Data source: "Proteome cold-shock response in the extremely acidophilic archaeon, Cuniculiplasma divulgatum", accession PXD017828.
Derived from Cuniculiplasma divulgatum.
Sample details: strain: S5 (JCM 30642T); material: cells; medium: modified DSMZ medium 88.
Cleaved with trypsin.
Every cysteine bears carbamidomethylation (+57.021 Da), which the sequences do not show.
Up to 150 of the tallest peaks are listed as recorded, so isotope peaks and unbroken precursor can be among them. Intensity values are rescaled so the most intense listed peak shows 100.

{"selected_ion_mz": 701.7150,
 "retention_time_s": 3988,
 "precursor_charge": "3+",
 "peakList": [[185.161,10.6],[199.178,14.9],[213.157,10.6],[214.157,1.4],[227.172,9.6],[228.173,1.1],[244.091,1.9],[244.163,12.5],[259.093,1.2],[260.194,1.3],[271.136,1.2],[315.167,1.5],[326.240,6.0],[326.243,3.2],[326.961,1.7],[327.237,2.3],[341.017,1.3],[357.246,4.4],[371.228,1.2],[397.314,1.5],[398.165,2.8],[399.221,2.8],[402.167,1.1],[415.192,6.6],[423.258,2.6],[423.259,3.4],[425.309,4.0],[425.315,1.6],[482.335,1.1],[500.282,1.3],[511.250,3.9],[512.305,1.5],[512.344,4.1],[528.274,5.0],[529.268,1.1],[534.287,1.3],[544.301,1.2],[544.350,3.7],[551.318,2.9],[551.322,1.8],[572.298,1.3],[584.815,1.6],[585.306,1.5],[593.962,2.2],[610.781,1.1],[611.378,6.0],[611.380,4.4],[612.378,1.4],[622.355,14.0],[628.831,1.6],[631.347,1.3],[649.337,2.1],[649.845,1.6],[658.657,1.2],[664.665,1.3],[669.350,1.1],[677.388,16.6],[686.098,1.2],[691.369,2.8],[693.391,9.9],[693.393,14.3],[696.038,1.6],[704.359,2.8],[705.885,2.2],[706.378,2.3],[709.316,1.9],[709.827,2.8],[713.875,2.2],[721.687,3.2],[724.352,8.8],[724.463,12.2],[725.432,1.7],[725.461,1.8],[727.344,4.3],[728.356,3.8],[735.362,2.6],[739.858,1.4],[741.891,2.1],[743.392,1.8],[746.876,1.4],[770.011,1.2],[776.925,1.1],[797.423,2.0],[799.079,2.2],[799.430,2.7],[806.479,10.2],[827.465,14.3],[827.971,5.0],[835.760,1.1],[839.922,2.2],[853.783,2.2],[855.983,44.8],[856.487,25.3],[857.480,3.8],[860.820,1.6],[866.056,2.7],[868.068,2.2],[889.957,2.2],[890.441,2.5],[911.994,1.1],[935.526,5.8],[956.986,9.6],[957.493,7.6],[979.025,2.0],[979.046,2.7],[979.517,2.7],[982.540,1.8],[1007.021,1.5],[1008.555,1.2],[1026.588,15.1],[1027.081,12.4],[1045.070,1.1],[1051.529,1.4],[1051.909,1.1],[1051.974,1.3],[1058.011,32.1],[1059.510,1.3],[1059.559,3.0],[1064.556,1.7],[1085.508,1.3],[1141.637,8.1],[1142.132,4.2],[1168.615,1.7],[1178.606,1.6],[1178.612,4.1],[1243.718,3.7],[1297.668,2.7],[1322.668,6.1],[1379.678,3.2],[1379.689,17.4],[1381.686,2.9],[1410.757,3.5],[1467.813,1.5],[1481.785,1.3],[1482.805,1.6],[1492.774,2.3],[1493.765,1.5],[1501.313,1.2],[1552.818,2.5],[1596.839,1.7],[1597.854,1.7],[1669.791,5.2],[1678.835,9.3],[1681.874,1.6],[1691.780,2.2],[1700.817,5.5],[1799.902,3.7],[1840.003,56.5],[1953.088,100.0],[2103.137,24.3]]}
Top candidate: IVLVGEIGGSNEELAAQYIK
Confidence: 99%
Mods: none
Cleavages seen: 16 of 19
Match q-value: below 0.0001
Source protein: Succinate--CoA ligase [ADP-forming] subunit alpha (sucD, A0A1N5VFX6)
Residues: 204-223
Taxon: Cuniculiplasma divulgatum
Observed mass: 2102.123 Da
Marked peaks: y2 (260.19), y3 (423.26), y4 (551.32), y5 (622.36), y6 (693.39), y7 (806.48), y8 (935.53), y9 (1064.56), y10 (1178.61), y12 (1322.67), y13 (1379.68), y14 (1492.77), y14++ (746.88), y16 (1678.84), y16++ (839.92), b2 (213.16), b3 (326.24), b4 (425.32), b5 (482.34), b6 (611.38), b7 (724.46), b12 (1168.62), b13 (1297.67), b14 (1410.76), b15 (1481.79), b16 (1552.82), y4-NH3 (534.29), precursor-NH3+++ (696.04), precursor (2103.14), b6 isotope (612.38), b7 isotope (725.46), y14 isotope (1493.77)